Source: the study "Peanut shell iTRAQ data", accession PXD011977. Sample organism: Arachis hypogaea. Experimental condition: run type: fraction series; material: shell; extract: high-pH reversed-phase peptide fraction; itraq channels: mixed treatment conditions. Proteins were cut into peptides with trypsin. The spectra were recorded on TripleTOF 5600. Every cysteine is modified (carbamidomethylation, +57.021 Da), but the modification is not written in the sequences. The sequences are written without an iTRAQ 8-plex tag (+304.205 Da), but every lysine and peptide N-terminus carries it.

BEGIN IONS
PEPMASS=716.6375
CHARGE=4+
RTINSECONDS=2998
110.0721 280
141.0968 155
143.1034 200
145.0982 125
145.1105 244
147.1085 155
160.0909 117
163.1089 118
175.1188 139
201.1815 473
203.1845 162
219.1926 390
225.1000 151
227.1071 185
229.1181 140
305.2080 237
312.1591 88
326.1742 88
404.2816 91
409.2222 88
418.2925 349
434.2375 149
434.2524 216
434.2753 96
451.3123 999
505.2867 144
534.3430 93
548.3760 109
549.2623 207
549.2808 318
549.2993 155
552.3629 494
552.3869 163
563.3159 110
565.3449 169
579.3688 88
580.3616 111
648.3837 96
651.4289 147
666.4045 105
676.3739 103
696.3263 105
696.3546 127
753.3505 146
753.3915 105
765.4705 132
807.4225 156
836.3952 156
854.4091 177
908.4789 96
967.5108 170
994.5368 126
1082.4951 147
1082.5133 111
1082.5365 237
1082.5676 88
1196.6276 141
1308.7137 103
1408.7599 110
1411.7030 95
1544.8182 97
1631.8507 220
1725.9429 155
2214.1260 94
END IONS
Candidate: EDFGTIDILVHSLANGPEVTK
Certainty: secure, 99%
Next best: -
Modifications: only the fixed ones
Chemical formula: C114[13C]14H207N31[15N]2O40
Calculated monoisotopic mass: 2862.5588 Da
Precursor error: -13.2 ppm
Intensity explained: 37%
Bond coverage: 13 of 20
Residues the ladder does not order: G4-T5, V10-H11, L13-A14, N15-E18
Assigned peaks: y1 (451.3123), y2 (552.3629), y3 (651.4289), b1 (434.2524), b2 (549.2808), b3 (696.3546), b5 (854.4091), b6 (967.5108), b7 (1082.5365), b9 (1308.7137), b11 (1544.8182), b12 (1631.8507), b14++ (908.4789), y2-H2O (534.3430), b5-H2O (836.3952), b12-H2O++ (807.4225), imm(H) (110.0721)